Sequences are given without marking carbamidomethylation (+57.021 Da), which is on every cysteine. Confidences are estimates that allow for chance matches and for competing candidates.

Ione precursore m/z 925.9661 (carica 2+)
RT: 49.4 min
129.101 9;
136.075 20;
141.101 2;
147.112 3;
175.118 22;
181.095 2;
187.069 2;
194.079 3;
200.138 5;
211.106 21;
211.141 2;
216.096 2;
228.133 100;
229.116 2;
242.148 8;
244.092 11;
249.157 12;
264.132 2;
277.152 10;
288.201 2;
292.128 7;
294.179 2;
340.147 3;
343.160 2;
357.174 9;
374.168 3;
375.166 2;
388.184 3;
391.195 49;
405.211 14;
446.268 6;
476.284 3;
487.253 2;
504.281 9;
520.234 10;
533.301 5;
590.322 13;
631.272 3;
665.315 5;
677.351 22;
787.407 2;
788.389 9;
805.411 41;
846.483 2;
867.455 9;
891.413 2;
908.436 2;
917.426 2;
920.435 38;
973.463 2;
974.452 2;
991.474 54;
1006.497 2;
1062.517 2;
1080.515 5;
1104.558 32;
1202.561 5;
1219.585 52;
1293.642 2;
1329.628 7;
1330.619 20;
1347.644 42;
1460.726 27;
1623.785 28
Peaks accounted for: 136.075 immonium Y, 175.118 y1, 187.069 internal AD, 200.138 a2, 211.106 b2-NH3, 216.096 internal QS, 228.133 b2, 229.116 internal DL, 242.148 internal LQ, 244.092 internal QD, 249.157 internal YL-CO, 264.132 internal QY-CO, 277.152 internal YL, 288.201 y2, 292.128 internal QY, 357.174 internal LQD, 374.168 b3-NH3, 391.195 b3, 405.211 internal QYL, 446.268 y4, 476.284 a4, 487.253 b4-NH3, 504.281 b4, 520.234 internal YLQD, 533.301 y5, 590.322 y6, 665.315 y13-H2O++, 677.351 y7, 787.407 y8-H2O, 788.389 y8-NH3, 805.411 y8, 920.435 y9, 973.463 y10-H2O, 974.452 y10-NH3, 991.474 y10, 1104.558 y11, 1202.561 y12-NH3, 1219.585 y12, 1329.628 y13-H2O, 1330.619 y13-NH3, 1347.644 y13, 1460.726 y14, 1623.785 y15
Matches:
1) VQYLQDLADQSGSGTIR	very strong
Formula: C78H127N23O29
Monoisotopic mass: 1849.9170 Da
Explained intensity: 92%
Cleavages seen: 14 of 16
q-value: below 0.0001
Protein match: NAD-dependent epimerase/dehydratase domain-containing protein (PTTT1_LOCUS32753, A0A8J9S9Z5)
Position in protein: 52-68

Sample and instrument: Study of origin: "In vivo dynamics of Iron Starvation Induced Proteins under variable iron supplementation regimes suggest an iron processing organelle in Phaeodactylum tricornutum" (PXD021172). Sample origin: Phaeodactylum tricornutum. Peptides were generated by digestion with trypsin. The instrument used was Q Exactive Plus.